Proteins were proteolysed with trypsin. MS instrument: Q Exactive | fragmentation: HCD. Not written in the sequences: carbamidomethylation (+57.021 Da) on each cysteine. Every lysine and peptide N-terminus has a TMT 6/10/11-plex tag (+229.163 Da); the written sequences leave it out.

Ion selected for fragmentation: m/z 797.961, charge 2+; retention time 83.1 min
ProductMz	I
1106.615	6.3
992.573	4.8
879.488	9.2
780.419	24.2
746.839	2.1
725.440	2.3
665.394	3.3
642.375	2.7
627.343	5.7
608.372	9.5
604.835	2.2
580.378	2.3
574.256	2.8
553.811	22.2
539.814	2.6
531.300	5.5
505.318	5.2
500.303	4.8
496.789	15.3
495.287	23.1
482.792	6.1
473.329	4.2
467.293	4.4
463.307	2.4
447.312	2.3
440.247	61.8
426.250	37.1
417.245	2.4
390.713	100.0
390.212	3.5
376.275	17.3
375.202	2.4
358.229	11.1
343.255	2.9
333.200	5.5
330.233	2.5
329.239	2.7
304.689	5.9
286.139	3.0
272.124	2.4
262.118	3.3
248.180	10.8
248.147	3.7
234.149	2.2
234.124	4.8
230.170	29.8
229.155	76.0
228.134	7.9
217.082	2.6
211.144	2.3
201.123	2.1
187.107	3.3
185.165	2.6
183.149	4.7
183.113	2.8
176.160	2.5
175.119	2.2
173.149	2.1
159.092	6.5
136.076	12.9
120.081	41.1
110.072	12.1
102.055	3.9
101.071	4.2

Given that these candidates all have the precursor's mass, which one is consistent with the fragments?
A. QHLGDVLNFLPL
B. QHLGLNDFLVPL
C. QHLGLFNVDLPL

A
How many b and y ions match? 13 for A, 5 for B and 6 for C.

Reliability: 99%
Fragment ions: 229.155 [y2]; 358.229 [b1]; 495.287 [b2]; 608.372 [b3]; 665.394 [b4]; 780.419 [b5]; 879.488 [b6]; 440.247 [b6++]; 992.573 [b7]; 496.789 [b7++]; 1106.615 [b8]; 553.811 [b8++]; 627.343 [b9++]; 211.144 [y2-H2O]; 330.233 [a1]; 467.293 [a2]; 580.378 [a3]; 228.134 [internal-LN]; 234.124 [internal-NF-CO]; 262.118 [internal-NF]; 272.124 [internal-GDV]; 286.139 [internal-LGD]; 375.202 [internal-LNF]; 101.071 [imm. Q]; 110.072 [imm. H]; 120.081 [imm. F]; 230.170 [intact tag]